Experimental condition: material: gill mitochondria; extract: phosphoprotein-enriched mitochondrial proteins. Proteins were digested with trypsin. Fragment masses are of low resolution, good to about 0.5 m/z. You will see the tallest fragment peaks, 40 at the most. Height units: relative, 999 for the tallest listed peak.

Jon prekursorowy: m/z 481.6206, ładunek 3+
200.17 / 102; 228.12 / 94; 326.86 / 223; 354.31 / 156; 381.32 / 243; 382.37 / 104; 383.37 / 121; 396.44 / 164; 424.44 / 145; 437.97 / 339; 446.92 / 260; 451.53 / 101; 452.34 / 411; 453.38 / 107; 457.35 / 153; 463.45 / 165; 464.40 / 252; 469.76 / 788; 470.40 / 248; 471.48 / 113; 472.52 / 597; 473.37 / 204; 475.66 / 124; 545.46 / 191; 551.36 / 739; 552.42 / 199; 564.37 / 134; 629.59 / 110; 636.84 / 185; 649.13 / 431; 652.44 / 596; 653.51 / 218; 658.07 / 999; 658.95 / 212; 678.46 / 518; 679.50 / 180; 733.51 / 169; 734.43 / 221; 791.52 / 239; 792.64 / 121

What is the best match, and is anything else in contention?
KGPAPLNLTVAPHK [almost certain]

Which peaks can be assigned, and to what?
y3+ at 381.32, y4+ at 452.34, y5+ at 551.36, y6+ at 652.44, y6++ at 326.86, y7++ at 383.37, y10++ at 545.46, y12++ at 629.59, y13++ at 658.07, b4+ at 354.31, b6+ at 564.37, b7+ at 678.46, b8+ at 791.52, b8++ at 396.44, b9++ at 446.92, b13++ at 649.13, b9-H2O++ at 437.97, p-H2O+++ at 475.66, y4+ iso1 at 453.38, y5+ iso1 at 552.42, y6+ iso1 at 653.51, b7+ iso1 at 679.50, b8+ iso1 at 792.64

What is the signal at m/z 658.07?
The ion observed at m/z 658.07 is y13++. It represents the last 13 residues (GPAPLNLTVAPHK), charge 2+.

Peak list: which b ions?
b4, b6, b7, b8, b9 and b13.

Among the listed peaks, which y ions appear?
y3, y4, y5, y6, y7, y10, y12 and y13.